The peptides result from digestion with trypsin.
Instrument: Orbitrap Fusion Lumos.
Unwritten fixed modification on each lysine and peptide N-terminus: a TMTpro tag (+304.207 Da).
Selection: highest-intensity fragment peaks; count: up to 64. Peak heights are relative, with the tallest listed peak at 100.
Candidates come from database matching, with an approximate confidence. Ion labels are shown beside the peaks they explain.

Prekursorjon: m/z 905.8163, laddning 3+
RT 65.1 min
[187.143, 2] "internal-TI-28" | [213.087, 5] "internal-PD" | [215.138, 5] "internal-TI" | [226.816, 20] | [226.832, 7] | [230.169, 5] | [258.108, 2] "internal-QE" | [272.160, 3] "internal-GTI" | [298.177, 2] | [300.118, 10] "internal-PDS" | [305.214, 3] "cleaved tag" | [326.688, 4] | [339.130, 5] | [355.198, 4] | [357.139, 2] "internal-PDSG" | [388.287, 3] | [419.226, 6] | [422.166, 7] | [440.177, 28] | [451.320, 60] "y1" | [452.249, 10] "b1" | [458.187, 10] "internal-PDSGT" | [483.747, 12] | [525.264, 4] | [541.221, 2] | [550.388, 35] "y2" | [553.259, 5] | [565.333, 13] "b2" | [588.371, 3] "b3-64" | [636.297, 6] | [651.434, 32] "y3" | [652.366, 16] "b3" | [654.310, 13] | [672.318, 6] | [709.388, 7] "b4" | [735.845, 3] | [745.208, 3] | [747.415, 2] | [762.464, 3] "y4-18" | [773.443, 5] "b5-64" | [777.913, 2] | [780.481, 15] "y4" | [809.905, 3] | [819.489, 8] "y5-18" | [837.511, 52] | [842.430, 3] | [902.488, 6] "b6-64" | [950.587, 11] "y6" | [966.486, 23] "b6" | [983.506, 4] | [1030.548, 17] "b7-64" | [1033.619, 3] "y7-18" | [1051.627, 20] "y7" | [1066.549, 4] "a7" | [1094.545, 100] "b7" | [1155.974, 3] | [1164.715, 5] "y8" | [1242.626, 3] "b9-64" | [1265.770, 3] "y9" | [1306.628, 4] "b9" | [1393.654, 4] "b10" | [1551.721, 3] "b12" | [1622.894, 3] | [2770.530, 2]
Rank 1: M[Oxidation]ISGQEQPDSGTITLGETVK
P(correct): 99%
Mods: oxidation on M1
Calculated mass: 2714.4294 Da
Cleavages seen: 16 of 19
Measured neutral mass: 2714.427 Da
Residues the ladder does not order: Q5-E6, P8-D9, L15-G16